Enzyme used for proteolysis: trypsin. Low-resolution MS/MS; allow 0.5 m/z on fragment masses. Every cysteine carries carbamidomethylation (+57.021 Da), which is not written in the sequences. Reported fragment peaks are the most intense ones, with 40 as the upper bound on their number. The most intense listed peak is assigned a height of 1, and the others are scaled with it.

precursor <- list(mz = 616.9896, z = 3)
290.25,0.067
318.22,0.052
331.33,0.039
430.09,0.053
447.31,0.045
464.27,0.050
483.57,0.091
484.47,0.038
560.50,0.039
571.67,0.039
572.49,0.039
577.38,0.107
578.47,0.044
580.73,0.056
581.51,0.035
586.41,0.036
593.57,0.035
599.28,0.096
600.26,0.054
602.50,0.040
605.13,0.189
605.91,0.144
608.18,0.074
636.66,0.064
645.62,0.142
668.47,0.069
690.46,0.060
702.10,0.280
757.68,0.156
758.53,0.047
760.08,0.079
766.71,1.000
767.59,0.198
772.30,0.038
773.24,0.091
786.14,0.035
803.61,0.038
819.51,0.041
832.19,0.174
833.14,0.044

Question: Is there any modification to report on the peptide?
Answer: Nope.

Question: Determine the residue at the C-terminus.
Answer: K, that is, lysine.

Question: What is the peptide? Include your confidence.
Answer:
* WMEIEKVNELISVMK [0.99]

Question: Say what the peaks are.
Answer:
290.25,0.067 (a_2)
318.22,0.052 (b_2)
331.33,0.039 (n/a)
430.09,0.053 (n/a)
447.31,0.045 (n/a)
464.27,0.050 (y_4)
483.57,0.091 (n/a)
484.47,0.038 (n/a)
560.50,0.039 (n/a)
571.67,0.039 (n/a)
572.49,0.039 (n/a)
577.38,0.107 (y_5)
578.47,0.044 (y_5 isotope)
580.73,0.056 (n/a)
581.51,0.035 (n/a)
586.41,0.036 (n/a)
593.57,0.035 (n/a)
599.28,0.096 (n/a)
600.26,0.054 (n/a)
602.50,0.040 (n/a)
605.13,0.189 (n/a)
605.91,0.144 (n/a)
608.18,0.074 (n/a)
636.66,0.064 (n/a)
645.62,0.142 (y_11++)
668.47,0.069 (n/a)
690.46,0.060 (y_6)
702.10,0.280 (y_12++)
757.68,0.156 (y_13-H2O++)
758.53,0.047 (n/a)
760.08,0.079 (n/a)
766.71,1.000 (y_13++)
767.59,0.198 (n/a)
772.30,0.038 (n/a)
773.24,0.091 (n/a)
786.14,0.035 (n/a)
803.61,0.038 (n/a)
819.51,0.041 (y_7)
832.19,0.174 (y_14++)
833.14,0.044 (n/a)

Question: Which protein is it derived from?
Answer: RAP domain-containing protein (A0A8W8NFA8), residues 221 to 235.

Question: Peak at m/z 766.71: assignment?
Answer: The signal at m/z 766.71 corresponds to y_13++, namely the last 13 residues (EIEKVNELISVMK), charge 2+.

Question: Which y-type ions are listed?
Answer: y4, y5, y6, y7, y11, y12, y13 and y14.